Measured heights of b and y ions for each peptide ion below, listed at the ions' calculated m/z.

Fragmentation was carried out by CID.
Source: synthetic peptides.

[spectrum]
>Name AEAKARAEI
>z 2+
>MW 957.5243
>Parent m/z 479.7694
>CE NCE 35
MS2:
201.087 (100) "b2"
272.124 (60) "b3"
314.182 (50) "b6(2+)"
344.211 (40) "y6(2+)"
349.701 (20) "b7(2+)"
379.730 (999) "y7(2+)"
400.219 (30) "b4"
414.222 (190) "b8(2+)"
444.251 (40) "y8(2+)"
471.256 (450) "b5"
488.283 (40) "y4"
559.320 (260) "y5"
627.357 (50) "b6"
687.415 (100) "y6"
698.394 (30) "b7"
758.452 (160) "y7"
827.437 (10) "b8"

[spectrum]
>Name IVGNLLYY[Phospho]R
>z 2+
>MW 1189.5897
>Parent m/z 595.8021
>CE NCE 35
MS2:
213.160 (130) "b2"
270.181 (20) "b3"
384.224 (100) "b4"
418.149 (140) "y2"
461.215 (10) "y6(2+)"
489.726 (80) "y7(2+)"
497.308 (200) "b5"
539.260 (190) "y8(2+)"
581.212 (549) "y3"
610.392 (70) "b6"
694.296 (739) "y4"
773.456 (20) "b7"
807.380 (170) "y5"
921.423 (80) "y6"
978.444 (999) "y7"
1016.485 (20) "b8"
1077.513 (40) "y8"

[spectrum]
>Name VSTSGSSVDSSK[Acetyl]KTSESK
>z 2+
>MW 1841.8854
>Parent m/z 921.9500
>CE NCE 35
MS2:
363.187 (20) "y3"
432.209 (20) "b5"
450.219 (90) "y4"
512.269 (20) "y9(2+)"
551.267 (270) "y5"
569.783 (90) "y10(2+)"
606.273 (40) "b7"
662.833 (30) "y12(2+)"
679.362 (210) "y6"
697.344 (30) "b14(2+)"
705.341 (30) "b8"
706.349 (70) "y13(2+)"
734.860 (90) "y14(2+)"
778.376 (200) "y15(2+)"
805.381 (30) "b16(2+)"
820.368 (470) "b9"
828.900 (460) "y16(2+)"
849.468 (160) "y7"
872.416 (230) "y17(2+)"
907.400 (60) "b10"
936.500 (140) "y8"
994.432 (20) "b11"
1023.532 (999) "y9"
1138.559 (759) "y10"
1164.538 (40) "b12"
1237.627 (250) "y11"
1292.633 (100) "b13"
1324.659 (220) "y12"
1393.681 (160) "b14"
1411.691 (100) "y13"
1468.713 (180) "y14"
1480.713 (50) "b15"
1555.745 (60) "y15"
1609.755 (190) "b16"
1656.792 (10) "y16"
1696.787 (20) "b17"

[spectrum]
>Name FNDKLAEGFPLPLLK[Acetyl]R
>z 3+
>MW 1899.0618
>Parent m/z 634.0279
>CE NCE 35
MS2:
334.726 (280) "y5(2+)"
345.224 (40) "y2"
377.146 (10) "b3"
439.795 (899) "y7(2+)"
458.309 (90) "y3"
505.241 (10) "b4"
511.751 (330) "b9(2+)"
513.329 (30) "y8(2+)"
541.840 (30) "y9(2+)"
560.277 (170) "b10(2+)"
571.393 (50) "y4"
606.361 (40) "y10(2+)"
616.819 (619) "b11(2+)"
665.346 (10) "b12(2+)"
668.445 (999) "y5"
689.362 (20) "b6"
721.888 (20) "b13(2+)"
762.469 (10) "y13(2+)"
778.430 (30) "b14(2+)"
781.529 (70) "y6"
818.404 (20) "b7"
819.983 (20) "y14(2+)"
863.482 (30) "b15(2+)"
875.426 (60) "b8"
877.004 (20) "y15(2+)"
878.582 (490) "y7"
1022.494 (519) "b9"
1232.631 (120) "b11"

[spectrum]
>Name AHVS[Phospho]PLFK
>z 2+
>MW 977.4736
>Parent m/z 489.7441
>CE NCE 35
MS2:
147.113 (120) "y1"
209.103 (979) "b2"
252.663 (10) "y4(2+)"
286.615 (10) "b5(2+)"
294.181 (240) "y2"
308.172 (330) "b3"
343.157 (150) "b6(2+)"
385.696 (70) "y6(2+)"
407.265 (40) "y3"
416.691 (60) "b7(2+)"
454.225 (849) "y7(2+)"
475.170 (430) "b4"
504.318 (859) "y4"
572.223 (20) "b5"
671.316 (380) "y5"
685.307 (160) "b6"
770.385 (999) "y6"
832.375 (220) "b7"

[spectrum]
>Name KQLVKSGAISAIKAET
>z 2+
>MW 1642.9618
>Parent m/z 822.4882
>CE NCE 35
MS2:
370.245 (20) "b3"
448.240 (110) "y4"
452.261 (30) "y9(2+)"
469.313 (100) "b4"
542.330 (40) "b11(2+)"
561.324 (40) "y5"
597.408 (60) "b5"
598.872 (60) "b12(2+)"
632.361 (30) "y6"
662.919 (140) "b13(2+)"
684.440 (50) "b6"
694.411 (20) "y14(2+)"
698.438 (230) "b14(2+)"
719.393 (100) "y7"
741.462 (30) "b7"
758.441 (170) "y15(2+)"
762.959 (999) "b15(2+)"
812.499 (40) "b8"
832.477 (10) "y8"
903.515 (10) "y9"
925.583 (130) "b9"
960.536 (40) "y10"
1012.615 (40) "b10"
1047.568 (100) "y11"
1083.652 (120) "b11"
1175.663 (80) "y12"
1196.736 (250) "b12"
1274.731 (50) "y13"
1324.831 (10) "b13"
1387.816 (50) "y14"

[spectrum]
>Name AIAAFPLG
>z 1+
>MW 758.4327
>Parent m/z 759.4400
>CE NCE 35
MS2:
256.166 (30) "b3"
286.176 (310) "y3"
327.203 (80) "b4"
433.245 (200) "y4"
474.271 (999) "b5"
504.282 (50) "y5"
571.324 (100) "b6"
575.319 (60) "y6"
684.408 (320) "b7"